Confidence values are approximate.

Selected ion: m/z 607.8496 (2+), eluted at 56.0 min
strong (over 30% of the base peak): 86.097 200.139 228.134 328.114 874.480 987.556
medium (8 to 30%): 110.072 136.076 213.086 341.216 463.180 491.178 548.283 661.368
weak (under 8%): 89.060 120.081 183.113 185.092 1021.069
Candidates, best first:
1. NILGGVIFREP - likely, 80%
2. none of these - long shot, 20%
Marked peaks:
mz,ion
548.283,y4
661.368,y5 +I
874.480,y8 +GGV
987.556,y9 +L
228.134,b2 +NI
341.216,b3 +L
200.139,a2
86.097,immonium L/I
120.081,immonium F

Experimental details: Derived from Caulobacter vibrioides. The sample: strain: NA1000 derivative; material: cells; extract: anti-FLAG co-immunoprecipitation after formaldehyde crosslinking. Digest: trypsin. Instrument used: Q Exactive Plus. Fragmentation used: HCD.